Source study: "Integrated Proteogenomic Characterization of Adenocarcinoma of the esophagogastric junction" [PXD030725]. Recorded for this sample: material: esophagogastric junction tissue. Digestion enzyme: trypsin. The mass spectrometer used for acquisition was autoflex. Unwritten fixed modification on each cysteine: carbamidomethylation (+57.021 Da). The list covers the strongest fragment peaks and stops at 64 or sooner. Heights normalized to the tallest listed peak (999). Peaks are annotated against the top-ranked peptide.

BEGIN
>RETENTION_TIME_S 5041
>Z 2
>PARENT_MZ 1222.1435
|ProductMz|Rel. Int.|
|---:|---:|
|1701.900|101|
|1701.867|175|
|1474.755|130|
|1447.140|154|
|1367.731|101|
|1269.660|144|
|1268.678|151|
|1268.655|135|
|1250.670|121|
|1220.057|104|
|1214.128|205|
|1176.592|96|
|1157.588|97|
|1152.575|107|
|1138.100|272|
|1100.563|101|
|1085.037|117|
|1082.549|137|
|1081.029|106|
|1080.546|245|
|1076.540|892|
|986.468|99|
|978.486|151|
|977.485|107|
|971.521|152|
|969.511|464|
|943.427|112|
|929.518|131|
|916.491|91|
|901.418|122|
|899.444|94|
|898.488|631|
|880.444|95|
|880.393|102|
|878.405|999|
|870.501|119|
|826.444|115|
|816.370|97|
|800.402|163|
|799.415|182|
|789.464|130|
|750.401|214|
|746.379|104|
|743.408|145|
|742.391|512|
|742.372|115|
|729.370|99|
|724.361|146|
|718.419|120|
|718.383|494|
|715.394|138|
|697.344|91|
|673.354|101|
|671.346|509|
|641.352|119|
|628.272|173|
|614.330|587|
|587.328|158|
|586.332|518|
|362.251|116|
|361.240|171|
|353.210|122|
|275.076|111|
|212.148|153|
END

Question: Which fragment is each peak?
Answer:
| m/z | ion |
|---|---|
| 361.240 | y3 +TIK |
| 718.383 | y6 +PME |
| 878.405 | y7 +C |
| 977.485 | y8 +V |
| 1076.540 | y9 +V |
| 673.354 | y12++ +AVV |
| 1474.755 | y13 +E |
| 1701.900 | y16 +GVA |
| 1080.546 | y21++ |
| 614.330 | b6 |
| 671.346 | b7 +G |
| 742.391 | b8 +A |
| 799.415 | b9 +G |
| 898.488 | b10 +V |
| 969.511 | b11 +A |
| 1268.678 | b14 +EAV |
| 1367.731 | b15 +V |
| 1157.588 | y10-H2O |
| 729.370 | y13-NH3++ |
| 1250.670 | b14-H2O |
| 586.332 | a6 |

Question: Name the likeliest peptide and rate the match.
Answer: GLLCGLGAGVAEAVVVVCPMETIK
Conf.: 99%
Not ruled out: none in contention

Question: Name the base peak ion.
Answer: For m/z 878.405, the assignment is y7: the last 7 residues (CPMETIK), charge 1+.

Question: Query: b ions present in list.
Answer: b6, b7, b8, b9, b10, b11, b14 and b15.